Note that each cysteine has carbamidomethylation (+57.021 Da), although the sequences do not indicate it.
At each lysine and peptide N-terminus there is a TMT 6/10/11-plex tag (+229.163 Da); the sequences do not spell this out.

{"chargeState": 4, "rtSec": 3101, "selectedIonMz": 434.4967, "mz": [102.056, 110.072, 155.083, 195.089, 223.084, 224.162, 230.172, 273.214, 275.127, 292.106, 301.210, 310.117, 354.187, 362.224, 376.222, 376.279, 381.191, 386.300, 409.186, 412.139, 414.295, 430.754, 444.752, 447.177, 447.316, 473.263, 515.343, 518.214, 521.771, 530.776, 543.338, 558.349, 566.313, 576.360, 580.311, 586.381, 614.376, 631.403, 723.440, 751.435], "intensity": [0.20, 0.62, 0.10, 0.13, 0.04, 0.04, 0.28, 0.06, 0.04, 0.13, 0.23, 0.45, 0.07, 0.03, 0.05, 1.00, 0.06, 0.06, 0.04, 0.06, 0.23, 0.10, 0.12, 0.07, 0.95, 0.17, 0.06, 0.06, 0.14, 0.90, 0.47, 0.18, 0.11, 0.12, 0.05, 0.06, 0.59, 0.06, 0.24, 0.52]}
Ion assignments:
mz,ion
376.279,y1 +K
447.316,y2 +A
224.162,y2++
576.360,y3 +E
301.210,b1 +A
414.295,b2 +I
543.338,b3 +E
614.376,b4 +A
751.435,b5 +H
376.222,b5++
444.752,b6++ +H
473.263,b7++ +G
530.776,b8++ +D
354.187,b8+++
580.311,b9++ +V
558.349,y3-H2O
521.771,b8-H2O++
273.214,a1
386.300,a2
515.343,a3
586.381,a4
723.440,a5
195.089,int HG
275.127,int HH
310.117,int HGD
409.186,int HGDV
447.177,int HHGD
102.056,Imm-E
110.072,Imm-H
230.172,cleaved tag
Peptide matches:
1. AIEAHHGDVEAK, probability 99%
Chemical formula: C70[13C]8H125N19[15N]2O23
Calculated mass: 1733.9466 Da
Error: +6.4 ppm
Matched intensity: 92%
Cleavages seen: 11 of 11
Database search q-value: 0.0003
Source protein: Ribonuclease Y (rny, Q24W62)
Position in protein: 406-417
Measured neutral mass: 1733.958 Da
Termini: one end was not made by the enzyme
Order taken from the database: none

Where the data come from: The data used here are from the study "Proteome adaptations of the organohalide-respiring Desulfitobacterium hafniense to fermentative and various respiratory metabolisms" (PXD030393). Sample: Desulfitobacterium hafniense DCB-2. Sample conditions: strain: DCB-2; material: cells; extract: OFF-Gel peptide fraction; fraction: 05. The digesting enzyme was trypsin. The peptide ions were fragmented by HCD; the mass spectrometer was Orbitrap Fusion Lumos.